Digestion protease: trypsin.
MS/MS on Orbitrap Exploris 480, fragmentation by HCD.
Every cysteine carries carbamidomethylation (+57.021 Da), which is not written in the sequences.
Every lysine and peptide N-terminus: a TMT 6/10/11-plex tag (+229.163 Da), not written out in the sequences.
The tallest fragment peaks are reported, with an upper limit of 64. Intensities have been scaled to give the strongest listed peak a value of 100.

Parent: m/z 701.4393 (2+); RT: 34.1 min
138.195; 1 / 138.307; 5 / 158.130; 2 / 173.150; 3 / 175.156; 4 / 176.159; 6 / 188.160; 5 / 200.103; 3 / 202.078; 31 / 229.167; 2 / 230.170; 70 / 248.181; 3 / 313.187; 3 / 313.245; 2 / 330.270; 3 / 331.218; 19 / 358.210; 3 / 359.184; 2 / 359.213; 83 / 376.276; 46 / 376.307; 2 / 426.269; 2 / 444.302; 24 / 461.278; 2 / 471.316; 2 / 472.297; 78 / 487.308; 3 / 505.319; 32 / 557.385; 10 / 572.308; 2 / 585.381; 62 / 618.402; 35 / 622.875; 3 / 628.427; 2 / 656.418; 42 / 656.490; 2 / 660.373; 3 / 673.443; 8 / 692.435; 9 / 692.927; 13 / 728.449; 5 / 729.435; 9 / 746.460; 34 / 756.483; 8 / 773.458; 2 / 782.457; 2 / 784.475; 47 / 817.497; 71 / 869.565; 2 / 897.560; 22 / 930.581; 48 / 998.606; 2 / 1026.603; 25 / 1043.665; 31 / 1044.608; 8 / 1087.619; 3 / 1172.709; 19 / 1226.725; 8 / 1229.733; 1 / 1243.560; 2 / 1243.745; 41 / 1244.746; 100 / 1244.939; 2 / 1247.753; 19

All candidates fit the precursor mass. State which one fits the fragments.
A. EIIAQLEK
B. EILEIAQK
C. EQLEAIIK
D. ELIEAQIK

Answer: A, EIIAQLEK.

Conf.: confident
Labelled peaks:
ion	m/z
y1	376.276
y2	505.319
y3	618.402
y4	746.460
y5	817.497
y6	930.581
y7	1043.665
b1	359.213
b2	472.297
b3	585.381
b4	656.418
b5	784.475
b6	897.560
b7	1026.603
y2-H2O	487.308
y4-H2O	728.449
y4-NH3	729.435
a1	331.218
a2	444.302
a3	557.385
a4	628.427
a5	756.483
a6	869.565
a7	998.606
precursor-H2O^2	692.435
precursor-NH3^2	692.927
internal AQ	200.103
internal IAQ	313.187
internal IIAQ	426.269
tag ion	230.170